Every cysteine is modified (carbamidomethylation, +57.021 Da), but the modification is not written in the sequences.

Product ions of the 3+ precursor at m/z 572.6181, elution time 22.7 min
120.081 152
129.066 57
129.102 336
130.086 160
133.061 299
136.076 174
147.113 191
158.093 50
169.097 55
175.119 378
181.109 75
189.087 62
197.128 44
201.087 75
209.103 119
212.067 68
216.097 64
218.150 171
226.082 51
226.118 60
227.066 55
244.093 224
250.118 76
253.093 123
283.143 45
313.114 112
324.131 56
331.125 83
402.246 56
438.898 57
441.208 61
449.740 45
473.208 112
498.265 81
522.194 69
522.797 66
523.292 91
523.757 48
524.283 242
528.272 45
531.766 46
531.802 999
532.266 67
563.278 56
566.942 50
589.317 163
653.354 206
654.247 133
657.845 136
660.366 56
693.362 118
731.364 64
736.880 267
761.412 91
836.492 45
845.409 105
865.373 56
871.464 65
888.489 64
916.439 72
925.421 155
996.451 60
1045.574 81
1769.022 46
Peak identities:
y9(2+): 531.802
y1: 175.119
y13(2+): 736.880
b2: 244.093
y5: 653.354
y10(2+): 589.317
y11(2+): 657.845
b6: 654.247
int HD: 253.093
int AH: 209.103
y12(2+): 693.362
b3-H2O: 313.114
y9-NH3(2+): 523.292
b3: 331.125
y9-NH3: 1045.574
int AH-CO: 181.109
b5-NH3: 522.194
a2: 216.097
int AHD: 324.131
b2-NH3: 227.066
b2-H2O: 226.082
y1-NH3: 158.093
p-NH3(3+): 566.942
int PV: 197.128
Peptide candidates:
- DQSAHDPVGRPIMHR 99%
PTMs: none; Theoretical neutral mass: 1714.8322 Da; Precursor mass error: +0.2 ppm; Intensity explained: 49%; Bond coverage: 7 of 14; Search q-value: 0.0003; Neutral mass: 1714.832 Da; Order not fixed by the main ion series: D1-Q2, P7-R10, P11-H14

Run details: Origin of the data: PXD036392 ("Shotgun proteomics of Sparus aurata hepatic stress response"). The sample derives from Sparus aurata. Protease used: trypsin. Spectrometer: Q Exactive.